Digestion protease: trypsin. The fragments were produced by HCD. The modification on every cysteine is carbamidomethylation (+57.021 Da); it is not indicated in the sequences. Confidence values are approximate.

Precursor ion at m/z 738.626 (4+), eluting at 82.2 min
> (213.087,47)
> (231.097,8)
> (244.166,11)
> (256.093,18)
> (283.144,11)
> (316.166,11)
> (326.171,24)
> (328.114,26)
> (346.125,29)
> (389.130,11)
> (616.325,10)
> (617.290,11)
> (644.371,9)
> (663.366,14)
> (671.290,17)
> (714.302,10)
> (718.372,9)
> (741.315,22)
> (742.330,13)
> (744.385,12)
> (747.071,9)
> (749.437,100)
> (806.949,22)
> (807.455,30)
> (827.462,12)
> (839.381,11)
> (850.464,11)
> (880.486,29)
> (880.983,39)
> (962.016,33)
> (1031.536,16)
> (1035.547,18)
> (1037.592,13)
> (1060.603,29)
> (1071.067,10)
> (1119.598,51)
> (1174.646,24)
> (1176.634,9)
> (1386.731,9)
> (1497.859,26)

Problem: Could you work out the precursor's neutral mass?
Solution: Result 2950.475 Da; calc: (m/z − 1.00728) × 4.

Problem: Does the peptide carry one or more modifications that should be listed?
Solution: Yes, list carbamylation on the N-terminus.

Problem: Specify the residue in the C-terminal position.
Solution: The residue is lysine (K).

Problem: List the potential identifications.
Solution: (+43.01)-TEDPDLPAFYFDPLINPISHRHSVK (0.99)

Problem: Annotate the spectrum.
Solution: 850.464 -> y(7), 1060.603 -> y(9), 1174.646 -> y(10), 644.371 -> y(11)^2+, 1497.859 -> y(13), 749.437 -> y(13)^2+, 806.949 -> y(14)^2+, 880.486 -> y(15)^2+, 962.016 -> y(16)^2+, 1035.547 -> y(17)^2+, 1071.067 -> y(18)^2+, 1119.598 -> y(19)^2+, 389.130 -> b(3), 714.302 -> b(6), 256.093 -> b(2)-H2O, 213.087 -> internal-DP, 316.166 -> internal-PAF, 326.171 -> internal-PDL, 328.114 -> internal-DPD, 807.455 -> y(14)^2+ 13C, 880.983 -> y(15)^2+ 13C

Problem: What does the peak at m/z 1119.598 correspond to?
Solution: m/z 1119.598 is labelled y(19)^2+, which refers to the last 19 residues (PAFYFDPLINPISHRHSVK), charge 2+.